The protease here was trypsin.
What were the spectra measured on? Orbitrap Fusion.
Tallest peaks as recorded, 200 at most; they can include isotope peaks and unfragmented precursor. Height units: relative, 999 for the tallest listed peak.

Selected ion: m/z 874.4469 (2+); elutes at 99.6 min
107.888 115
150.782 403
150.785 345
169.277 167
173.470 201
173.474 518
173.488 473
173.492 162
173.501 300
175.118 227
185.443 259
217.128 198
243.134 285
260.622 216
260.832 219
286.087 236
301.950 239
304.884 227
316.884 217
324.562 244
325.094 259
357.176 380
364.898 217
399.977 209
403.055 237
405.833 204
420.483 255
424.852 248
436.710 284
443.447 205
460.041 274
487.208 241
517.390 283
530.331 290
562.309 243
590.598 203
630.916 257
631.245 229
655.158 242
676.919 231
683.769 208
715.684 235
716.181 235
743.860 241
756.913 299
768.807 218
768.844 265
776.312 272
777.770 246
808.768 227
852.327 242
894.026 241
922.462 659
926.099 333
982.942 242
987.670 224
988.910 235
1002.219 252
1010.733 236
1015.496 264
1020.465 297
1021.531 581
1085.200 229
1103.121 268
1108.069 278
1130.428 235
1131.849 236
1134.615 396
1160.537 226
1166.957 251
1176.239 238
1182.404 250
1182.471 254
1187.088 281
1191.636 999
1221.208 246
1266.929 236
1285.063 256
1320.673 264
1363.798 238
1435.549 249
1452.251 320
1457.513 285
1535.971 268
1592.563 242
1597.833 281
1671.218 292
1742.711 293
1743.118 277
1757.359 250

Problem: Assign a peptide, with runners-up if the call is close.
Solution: IENAEGLVNYDEILR, 99%

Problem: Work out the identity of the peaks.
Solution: 175.12 y1; 243.13 b2; 357.18 b3; 530.33 y4; 922.46 y7; 1021.53 y8; 1134.62 y9; 1191.64 y10; 1320.67 y11

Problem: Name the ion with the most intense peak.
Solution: m/z 1191.636 is labelled y10, which refers to the last 10 residues (GLVNYDEILR), charge 1+.

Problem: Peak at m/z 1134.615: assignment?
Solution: The peak at m/z 1134.615 is the ion y9, which here means the last 9 residues (LVNYDEILR), charge 1+.

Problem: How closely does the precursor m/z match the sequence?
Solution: With a calculated m/z of 874.4467, the error comes to +0.2 ppm.

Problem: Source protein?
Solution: Pyruvate kinase (CHLRE_05g234700v5, A0A2K3DST4), residues 960 to 974.